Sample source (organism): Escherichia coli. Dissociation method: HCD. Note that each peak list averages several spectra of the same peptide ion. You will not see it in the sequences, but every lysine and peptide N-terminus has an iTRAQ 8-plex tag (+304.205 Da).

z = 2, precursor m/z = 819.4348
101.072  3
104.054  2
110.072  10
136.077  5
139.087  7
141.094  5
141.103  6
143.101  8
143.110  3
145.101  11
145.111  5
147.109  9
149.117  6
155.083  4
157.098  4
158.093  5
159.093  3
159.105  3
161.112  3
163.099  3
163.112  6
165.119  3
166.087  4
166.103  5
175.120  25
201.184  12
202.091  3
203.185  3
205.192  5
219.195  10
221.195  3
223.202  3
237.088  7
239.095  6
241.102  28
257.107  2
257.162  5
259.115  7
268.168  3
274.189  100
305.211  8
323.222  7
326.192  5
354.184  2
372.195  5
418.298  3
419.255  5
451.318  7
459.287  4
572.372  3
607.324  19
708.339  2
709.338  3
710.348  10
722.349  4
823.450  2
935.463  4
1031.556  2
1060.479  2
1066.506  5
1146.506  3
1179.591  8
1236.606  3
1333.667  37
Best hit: PGLMNVDFADVR [high]
Calculated mass: 1636.8550 Da
Matched intensity: 39%
Taxon: Escherichia coli
Stretches of unproven order: N5-V6, F8-D10
Explained peaks: 175.120 is y1, 274.189 is y2, 607.324 is y5, 722.349 is y6, 935.463 is y8, 1066.506 is y9, 1179.591 is y10, 1236.606 is y11, 459.287 is b2, 572.372 is b3, 1031.556 is b7, 158.093 is y1-NH3, 257.162 is y2-NH3, 104.054 is immonium M, 305.211 is cleaved tag